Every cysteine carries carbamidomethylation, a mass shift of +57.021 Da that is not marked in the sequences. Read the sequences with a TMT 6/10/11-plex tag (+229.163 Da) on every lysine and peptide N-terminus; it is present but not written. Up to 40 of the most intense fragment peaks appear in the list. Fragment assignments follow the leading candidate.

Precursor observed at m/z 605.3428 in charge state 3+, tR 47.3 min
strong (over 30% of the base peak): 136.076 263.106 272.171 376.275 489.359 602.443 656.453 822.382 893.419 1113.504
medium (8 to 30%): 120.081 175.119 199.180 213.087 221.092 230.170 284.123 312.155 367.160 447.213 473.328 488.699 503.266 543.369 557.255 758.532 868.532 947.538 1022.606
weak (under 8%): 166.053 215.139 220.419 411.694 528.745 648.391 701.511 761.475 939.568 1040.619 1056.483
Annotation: immonium Y = 136.08 | y1+ = 376.28 | y2+ = 489.36 | y3+ = 602.44 | b7+ = 893.42 | b6+ = 822.38 | b9+ = 1113.50 | tag ion = 230.17 | y5+ = 758.53 | immonium F = 120.08 | b3+ = 503.27 | internal YG = 221.09 | y4+ = 701.51 | b8+ = 1056.48
What it could be:
1) DASFGN[Deamidated]AYGVLIK 0.95
PTMs: deamidation on N6; Chemical formula: C78[13C]8H134N16[15N]2O24; Error: +2.1 ppm; Matched intensity: 55%; Bond coverage: 8 of 12

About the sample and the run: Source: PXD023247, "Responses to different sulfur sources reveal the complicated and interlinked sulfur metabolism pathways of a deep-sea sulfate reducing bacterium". Material from Oceanidesulfovibrio marinus was analysed. The proteins had been digested by trypsin. Instrument: Q Exactive Plus (fragmentation by HCD).